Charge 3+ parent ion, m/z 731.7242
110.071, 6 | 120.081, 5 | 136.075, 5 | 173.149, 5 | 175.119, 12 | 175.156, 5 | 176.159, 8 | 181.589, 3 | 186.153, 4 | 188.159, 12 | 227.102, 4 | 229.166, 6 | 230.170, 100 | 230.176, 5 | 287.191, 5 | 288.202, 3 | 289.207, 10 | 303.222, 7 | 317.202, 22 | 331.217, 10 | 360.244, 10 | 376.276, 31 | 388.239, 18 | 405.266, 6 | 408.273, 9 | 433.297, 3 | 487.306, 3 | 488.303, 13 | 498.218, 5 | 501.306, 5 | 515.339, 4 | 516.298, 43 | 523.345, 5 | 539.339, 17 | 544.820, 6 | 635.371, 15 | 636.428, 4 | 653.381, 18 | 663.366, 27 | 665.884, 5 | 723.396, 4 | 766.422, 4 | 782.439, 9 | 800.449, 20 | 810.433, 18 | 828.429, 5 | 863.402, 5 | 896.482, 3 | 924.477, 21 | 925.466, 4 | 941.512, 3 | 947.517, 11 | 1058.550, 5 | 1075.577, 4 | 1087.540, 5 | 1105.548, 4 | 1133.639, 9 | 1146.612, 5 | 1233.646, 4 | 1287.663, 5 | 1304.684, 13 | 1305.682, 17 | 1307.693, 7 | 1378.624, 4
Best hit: [+229.1629]-LK[+229.1629]DGESLESNMENLR
Estimated probability: 90%
Mods: a TMT 6/10/11-plex tag on the N-terminus and a TMT 6/10/11-plex tag on K2
Elemental formula: C86[13C]8H159N23[15N]2O32S
Theoretical neutral mass: 2192.1513 Da
Error: -0.2 ppm
Matched intensity: 23%
Backbone bonds with an ion: 7 of 14
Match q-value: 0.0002
Residues whose order the peaks leave open: L1-D3, G4-E5, L7-E8, S9-N10, M11-N13
Identified fragments:
110.071, 6 [n/a] | 120.081, 5 [n/a] | 136.075, 5 [n/a] | 173.149, 5 [n/a] | 175.119, 12 [y1+] | 175.156, 5 [n/a] | 176.159, 8 [n/a] | 181.589, 3 [n/a] | 186.153, 4 [n/a] | 188.159, 12 [n/a] | 227.102, 4 [n/a] | 229.166, 6 [n/a] | 230.170, 100 [whole tag] | 230.176, 5 [n/a] | 287.191, 5 [n/a] | 288.202, 3 [y2+] | 289.207, 10 [n/a] | 303.222, 7 [n/a] | 317.202, 22 [n/a] | 331.217, 10 [n/a] | 360.244, 10 [n/a] | 376.276, 31 [n/a] | 388.239, 18 [n/a] | 405.266, 6 [n/a] | 408.273, 9 [b3++] | 433.297, 3 [n/a] | 487.306, 3 [n/a] | 488.303, 13 [n/a] | 498.218, 5 [n/a] | 501.306, 5 [b5++] | 515.339, 4 [n/a] | 516.298, 43 [n/a] | 523.345, 5 [n/a] | 539.339, 17 [n/a] | 544.820, 6 [b6++] | 635.371, 15 [n/a] | 636.428, 4 [n/a] | 653.381, 18 [n/a] | 663.366, 27 [n/a] | 665.884, 5 [b8++] | 723.396, 4 [n/a] | 766.422, 4 [b10++] | 782.439, 9 [n/a] | 800.449, 20 [n/a] | 810.433, 18 [n/a] | 828.429, 5 [n/a] | 863.402, 5 [y7+] | 896.482, 3 [n/a] | 924.477, 21 [n/a] | 925.466, 4 [n/a] | 941.512, 3 [n/a] | 947.517, 11 [n/a] | 1058.550, 5 [n/a] | 1075.577, 4 [n/a] | 1087.540, 5 [n/a] | 1105.548, 4 [n/a] | 1133.639, 9 [n/a] | 1146.612, 5 [n/a] | 1233.646, 4 [n/a] | 1287.663, 5 [n/a] | 1304.684, 13 [n/a] | 1305.682, 17 [n/a] | 1307.693, 7 [n/a] | 1378.624, 4 [y12+]
Apparently also in the isolation window: [+229.1629]-SAQFFNYK[+229.1629] [z=2] - y1+ 376.276, b2+ 388.239, b3+ 516.298, y2+ 539.339, y3+ 653.381, b4+ 663.366, y4+ 800.449, b5+ 810.433, b6+ 924.477, y5+ 947.517, y6+ 1075.577, b7+ 1087.540, y7+ 1146.612

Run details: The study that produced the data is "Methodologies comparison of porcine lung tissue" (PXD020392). Species sampled: Sus scrofa domesticus. Lung proteins extracted by boiling in SDS/NP-40 lysis buffer, BCA and in-gel quantitation, TMT 11-plex labelling, peptide fractionation, Orbitrap LC-MS with MS2, SPS-MS3 or RTS-MS3 acquisition. The sample: material: lung tissue; tmt mix: control and hydrogen sulfide inhalation lung samples; fraction: fraction 4. Protein cleavage by trypsin. Instrument: Orbitrap Fusion Lumos; fragmentation: HCD.